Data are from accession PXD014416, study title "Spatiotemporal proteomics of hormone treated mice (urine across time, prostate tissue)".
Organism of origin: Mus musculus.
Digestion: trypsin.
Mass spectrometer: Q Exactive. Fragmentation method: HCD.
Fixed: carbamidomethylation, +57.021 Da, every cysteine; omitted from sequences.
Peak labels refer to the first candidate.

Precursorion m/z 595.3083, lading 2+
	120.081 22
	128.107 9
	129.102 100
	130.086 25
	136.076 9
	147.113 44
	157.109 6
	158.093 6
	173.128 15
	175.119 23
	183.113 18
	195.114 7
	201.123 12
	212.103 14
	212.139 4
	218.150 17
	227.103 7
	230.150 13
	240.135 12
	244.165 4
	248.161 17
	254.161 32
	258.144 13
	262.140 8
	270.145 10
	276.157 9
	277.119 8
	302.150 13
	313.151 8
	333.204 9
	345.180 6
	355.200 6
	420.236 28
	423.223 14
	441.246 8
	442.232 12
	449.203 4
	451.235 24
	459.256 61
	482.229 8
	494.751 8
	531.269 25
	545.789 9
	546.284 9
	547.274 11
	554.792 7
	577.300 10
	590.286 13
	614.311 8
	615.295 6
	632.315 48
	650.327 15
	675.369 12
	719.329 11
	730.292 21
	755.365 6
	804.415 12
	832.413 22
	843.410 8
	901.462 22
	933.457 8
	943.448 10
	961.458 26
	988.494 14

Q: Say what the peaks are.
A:
| m/z | ion |
|---|---|
| 147.11 | y1 |
| 590.29 | y5 |
| 804.42 | y7 |
| 933.46 | y8 |
| 531.27 | y9^2 |
| 129.10 | y1-H2O |
| 130.09 | y1-NH3 |
| 258.14 | y2-NH3 |
| 240.14 | b2-NH3 |

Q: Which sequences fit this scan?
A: KQETIEDAQK 90%; or VTSPEKAEEAK selected as M+1 5%

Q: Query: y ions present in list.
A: y1, y5, y7, y8 and y9.

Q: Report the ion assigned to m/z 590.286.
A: The m/z 590.286 peak is y5, meaning the last 5 residues (EDAQK), charge 1+.

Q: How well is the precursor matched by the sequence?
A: By calculation the m/z is 595.3066, which means an error of +2.9 ppm.